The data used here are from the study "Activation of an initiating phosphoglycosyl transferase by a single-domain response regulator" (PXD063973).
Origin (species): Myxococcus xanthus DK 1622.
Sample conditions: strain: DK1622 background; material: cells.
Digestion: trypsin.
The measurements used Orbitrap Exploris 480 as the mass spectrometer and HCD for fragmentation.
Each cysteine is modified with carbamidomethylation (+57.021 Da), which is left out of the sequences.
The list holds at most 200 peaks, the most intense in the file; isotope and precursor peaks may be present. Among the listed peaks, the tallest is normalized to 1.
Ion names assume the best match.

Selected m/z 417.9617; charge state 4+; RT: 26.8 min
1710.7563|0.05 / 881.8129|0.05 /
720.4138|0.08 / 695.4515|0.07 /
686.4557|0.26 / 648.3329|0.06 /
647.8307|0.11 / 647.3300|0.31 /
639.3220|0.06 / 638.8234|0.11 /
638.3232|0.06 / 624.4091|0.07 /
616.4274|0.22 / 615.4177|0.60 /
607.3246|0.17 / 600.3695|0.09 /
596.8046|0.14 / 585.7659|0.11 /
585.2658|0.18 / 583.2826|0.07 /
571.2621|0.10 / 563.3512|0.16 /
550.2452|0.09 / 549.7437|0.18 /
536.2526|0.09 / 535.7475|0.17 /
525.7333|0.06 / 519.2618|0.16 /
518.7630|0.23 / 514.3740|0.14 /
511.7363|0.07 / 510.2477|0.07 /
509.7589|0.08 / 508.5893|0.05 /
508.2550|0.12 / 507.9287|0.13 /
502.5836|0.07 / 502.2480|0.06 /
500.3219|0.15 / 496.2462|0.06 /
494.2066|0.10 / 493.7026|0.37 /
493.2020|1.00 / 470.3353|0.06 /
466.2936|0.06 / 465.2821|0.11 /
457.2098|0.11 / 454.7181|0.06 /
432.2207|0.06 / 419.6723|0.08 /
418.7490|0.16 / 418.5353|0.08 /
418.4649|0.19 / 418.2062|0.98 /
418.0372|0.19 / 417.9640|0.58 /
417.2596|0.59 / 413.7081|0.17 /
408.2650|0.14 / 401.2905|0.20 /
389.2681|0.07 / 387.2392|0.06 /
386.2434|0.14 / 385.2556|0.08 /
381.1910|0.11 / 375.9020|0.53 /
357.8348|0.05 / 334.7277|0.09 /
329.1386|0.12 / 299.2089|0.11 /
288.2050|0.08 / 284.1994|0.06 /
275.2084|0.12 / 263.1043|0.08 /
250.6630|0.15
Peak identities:
mz,ion
250.6630,y4++
263.1043,b2
275.2084,y2
385.2556,y3-H2O
386.2434,y3-NH3
413.7081,parent-NH3++++
417.9640,parent++++
500.3219,y4
507.9287,y14+++
509.7589,y9-H2O++
510.2477,y9-NH3++
518.7630,y9++
519.2618,y9++ M+1
596.8046,y11++
638.3232,y12-H2O++
638.8234,y12-NH3++
639.3220,y12-NH3++ M+1
647.3300,y12++
647.8307,y12++ M+1
648.3329,y12++ M+2
Interpretation: FDITGVAQDLAPQKK and a calcium ion in place of two protons (+37.947 Da), position not fixed by the fragments (very likely)
Source protein: Aconitate hydratase (acnA, Q1DCK3)
Measured neutral mass: 1667.818 Da